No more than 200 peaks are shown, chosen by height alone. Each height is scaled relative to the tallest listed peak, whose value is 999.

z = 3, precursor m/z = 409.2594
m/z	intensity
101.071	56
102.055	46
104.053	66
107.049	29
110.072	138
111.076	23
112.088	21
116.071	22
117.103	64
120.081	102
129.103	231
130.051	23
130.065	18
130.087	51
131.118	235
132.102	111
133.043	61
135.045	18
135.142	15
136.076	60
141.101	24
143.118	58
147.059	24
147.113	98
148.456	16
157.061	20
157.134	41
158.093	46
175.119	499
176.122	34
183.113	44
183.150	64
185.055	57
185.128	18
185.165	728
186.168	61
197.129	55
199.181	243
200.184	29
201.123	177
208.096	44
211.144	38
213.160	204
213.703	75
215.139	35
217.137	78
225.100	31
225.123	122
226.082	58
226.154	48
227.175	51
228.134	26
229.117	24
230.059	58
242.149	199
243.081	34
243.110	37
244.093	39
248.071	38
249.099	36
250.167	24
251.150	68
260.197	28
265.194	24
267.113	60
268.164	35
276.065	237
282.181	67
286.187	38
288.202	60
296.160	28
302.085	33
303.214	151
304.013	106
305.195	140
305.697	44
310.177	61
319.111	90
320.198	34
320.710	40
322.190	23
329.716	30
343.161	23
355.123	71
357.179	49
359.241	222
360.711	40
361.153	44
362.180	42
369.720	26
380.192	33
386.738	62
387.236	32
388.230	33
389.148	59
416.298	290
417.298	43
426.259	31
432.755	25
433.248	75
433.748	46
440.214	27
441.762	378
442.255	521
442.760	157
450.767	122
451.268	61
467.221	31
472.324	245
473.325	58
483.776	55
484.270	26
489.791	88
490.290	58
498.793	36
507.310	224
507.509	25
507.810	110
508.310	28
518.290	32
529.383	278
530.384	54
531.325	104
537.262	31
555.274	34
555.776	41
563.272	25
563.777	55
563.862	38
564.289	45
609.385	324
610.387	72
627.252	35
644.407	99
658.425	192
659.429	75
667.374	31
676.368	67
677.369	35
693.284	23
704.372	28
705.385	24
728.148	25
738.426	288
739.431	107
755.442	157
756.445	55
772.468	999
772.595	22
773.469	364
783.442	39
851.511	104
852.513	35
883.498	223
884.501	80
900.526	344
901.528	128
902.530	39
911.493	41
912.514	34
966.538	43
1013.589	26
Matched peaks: 101.071 is imm. Q, 102.055 is imm. E, 112.088 is imm. R-NH3, 158.093 is y_1-NH3, 175.119 is y_1, 176.122 is y_1 13C, 185.165 is a_2, 186.168 is a_2 13C, 199.181 is LL-CO internal, 200.184 is LL-CO internal 13C, 213.160 is b_2, 226.082 is NE-H2O internal, 227.175 is LL internal, 242.149 is LQ internal, 243.110 is QN internal, 244.093 is NE internal, 265.194 is y_4²⁺, 286.187 is y_2-NH3, 303.214 is y_2, 320.710 is y_5-H2O²⁺, 329.716 is y_5²⁺, 357.179 is NEL internal, 386.738 is y_6²⁺, 387.236 is y_6²⁺ 13C, 416.298 is y_3, 417.298 is y_3 13C, 441.762 is y_7-H2O²⁺, 442.255 is y_7-NH3²⁺, 442.760 is y_7-NH3²⁺ 13C, 450.767 is y_7²⁺, 451.268 is y_7²⁺ 13C, 498.793 is y_8-NH3²⁺, 507.310 is y_8²⁺, 507.810 is y_8²⁺ 13C, 508.310 is y_8²⁺ 13C2, 529.383 is y_4, 530.384 is y_4 13C, 658.425 is y_5, 659.429 is y_5 13C, 755.442 is y_6-NH3, 756.445 is y_6-NH3 13C, 772.468 is y_6, 773.469 is y_6 13C, 883.498 is y_7-NH3, 884.501 is y_7-NH3 13C, 900.526 is y_7, 901.528 is y_7 13C, 902.530 is y_7 13C2
Call: VLLQNELLKR 99%
Modified residues: none
Chemical formula: C55H100N16O15
Error: +0.8 ppm
Intensity explained: 52%
Organism: Helicobacter cinaedi
Neutral mass: 1224.756 Da
Residues the ladder does not order: V1-L2

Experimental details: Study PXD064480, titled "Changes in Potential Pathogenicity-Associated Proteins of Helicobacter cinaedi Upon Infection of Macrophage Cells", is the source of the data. The specimen is from Helicobacter cinaedi CCUG 18818 = ATCC BAA-847. The sample: strain: ATCC BAA-847. Digestion enzyme: trypsin. The mass spectrometer used for acquisition was Q Exactive HF.